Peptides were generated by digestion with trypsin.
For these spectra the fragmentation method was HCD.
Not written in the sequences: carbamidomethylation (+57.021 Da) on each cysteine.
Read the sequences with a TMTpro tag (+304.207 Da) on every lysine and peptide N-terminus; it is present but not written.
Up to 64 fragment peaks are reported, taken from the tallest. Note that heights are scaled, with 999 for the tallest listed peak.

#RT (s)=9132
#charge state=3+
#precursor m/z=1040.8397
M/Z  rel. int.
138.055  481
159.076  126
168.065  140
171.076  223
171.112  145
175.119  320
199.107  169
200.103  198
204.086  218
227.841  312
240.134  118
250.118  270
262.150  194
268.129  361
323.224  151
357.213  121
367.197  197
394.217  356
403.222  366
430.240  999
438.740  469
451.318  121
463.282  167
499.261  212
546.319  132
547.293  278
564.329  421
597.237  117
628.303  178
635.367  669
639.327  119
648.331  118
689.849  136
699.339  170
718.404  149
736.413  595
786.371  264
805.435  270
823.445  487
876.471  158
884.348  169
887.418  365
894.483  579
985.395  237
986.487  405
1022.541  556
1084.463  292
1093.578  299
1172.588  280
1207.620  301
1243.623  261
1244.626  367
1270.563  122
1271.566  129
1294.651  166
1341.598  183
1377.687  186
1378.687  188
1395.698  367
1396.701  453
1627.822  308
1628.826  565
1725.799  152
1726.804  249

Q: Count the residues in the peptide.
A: 29 residues in total.

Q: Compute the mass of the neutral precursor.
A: Mass (neutral) 3119.497 Da, computed as (m/z − 1.00728) × 3.

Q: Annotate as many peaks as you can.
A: {"internal SA": 159.08, "internal VA": 171.11, "y1": 175.12, "internal TP": 199.11, "internal AQ": 200.10, "y2": 262.15, "internal VASV": 357.21, "y4": 430.24, "b2": 463.28, "y5-H3PO4": 499.26, "b3-H2O": 546.32, "b3": 564.33, "y5": 597.24, "y6-H3PO4": 628.30, "b4": 635.37, "y7-H3PO4": 699.34, "b5-H2O": 718.40, "b5": 736.41, "y8-H3PO4": 786.37, "b6-H2O": 805.44, "b6": 823.45, "b7-H2O": 876.47, "y8": 884.35, "y9-H3PO4": 887.42, "b7": 894.48, "y9": 985.40, "y10-H3PO4": 986.49, "b8": 1022.54, "y10": 1084.46, "b9": 1093.58, "y12-H3PO4": 1172.59, "b10": 1207.62, "y13-H3PO4": 1243.62, "y13-H3PO4 isotope": 1244.63, "y12": 1270.56, "y12 isotope": 1271.57, "b11": 1294.65, "y13": 1341.60, "b12-H2O": 1377.69, "b12-H2O isotope": 1378.69, "b12": 1395.70, "b12 isotope": 1396.70, "y17-H3PO4": 1627.82, "y17-H3PO4 isotope": 1628.83, "y17": 1725.80, "y17 isotope": 1726.80}

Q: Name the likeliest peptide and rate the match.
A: GTTATSAQANSTPTSVASVVTSAES[+79.9663]PASR, probability 99%

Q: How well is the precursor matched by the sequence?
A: The error is +0.9 ppm relative to the theoretical m/z of 1040.8388.

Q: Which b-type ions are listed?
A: b2, b3, b4, b5, b6, b7, b8, b9, b10, b11 and b12.

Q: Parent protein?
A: Transcriptional repressor p66-alpha (GATAD2A, Q86YP4), residues 316 to 344.